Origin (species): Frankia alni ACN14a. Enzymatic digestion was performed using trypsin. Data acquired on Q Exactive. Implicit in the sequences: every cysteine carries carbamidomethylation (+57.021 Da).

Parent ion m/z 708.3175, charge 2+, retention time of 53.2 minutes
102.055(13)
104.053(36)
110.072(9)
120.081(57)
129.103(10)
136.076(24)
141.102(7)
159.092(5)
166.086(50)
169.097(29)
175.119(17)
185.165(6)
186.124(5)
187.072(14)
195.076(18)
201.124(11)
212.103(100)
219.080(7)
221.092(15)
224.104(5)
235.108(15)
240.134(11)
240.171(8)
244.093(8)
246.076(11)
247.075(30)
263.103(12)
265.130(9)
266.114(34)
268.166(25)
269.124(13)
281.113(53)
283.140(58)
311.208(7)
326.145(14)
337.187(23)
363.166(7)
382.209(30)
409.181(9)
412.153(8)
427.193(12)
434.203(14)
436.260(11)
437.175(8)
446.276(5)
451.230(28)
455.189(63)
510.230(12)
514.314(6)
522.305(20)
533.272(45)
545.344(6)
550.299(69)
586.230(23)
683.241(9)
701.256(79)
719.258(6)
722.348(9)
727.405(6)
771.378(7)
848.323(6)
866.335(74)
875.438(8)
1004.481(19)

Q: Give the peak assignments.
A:
| m/z | ion |
|---|---|
| 212.103 | b2 |
| 866.335 | y9 |
| 550.299 | b6 |
| 455.189 | int. PGGGGE |
| 283.140 | b3 |
| 120.081 | immonium F |
| 281.113 | y2 |
| 166.086 | y1 |
| 533.272 | b6-17 |
| 104.053 | immonium M |
| 266.114 | b3-17 |
| 247.075 | int. MD |
| 169.097 | int. PA |
| 451.230 | b5 |
| 268.166 | int. PAV |
| 337.187 | int. PAPA |
| 522.305 | a6 |
| 1004.481 | b12 |
| 195.076 | b2-17 |
| 434.203 | b5-17 |
| 326.145 | int. PGGGG |
| 187.072 | int. GE |
| 102.055 | immonium E |
| 269.124 | int. PGGG |
| 263.103 | y2-18 |
| 240.134 | int. APA |
| 265.130 | b3-18 |
| 412.153 | y3 |
| 244.093 | int. GGE |
| 875.438 | b11 |
| 219.080 | int. MD-28 |
| 363.166 | b4-17 |
| 141.102 | int. PA-28 |
| 848.323 | y9-18 |

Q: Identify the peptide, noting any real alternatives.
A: NPAPAVPGGGGEMDF - 0.99

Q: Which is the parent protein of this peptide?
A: Chaperonin GroEL 4 (groEL4, Q0RB64), residues 526 to 540.

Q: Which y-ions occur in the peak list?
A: y1, y2, y3 and y9.

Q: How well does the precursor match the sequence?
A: From the calculated m/z, 708.3166, an error of +1.2 ppm follows.

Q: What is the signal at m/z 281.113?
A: The identity of the m/z 281.113 peak is y2: the last 2 residues (DF), charge 1+.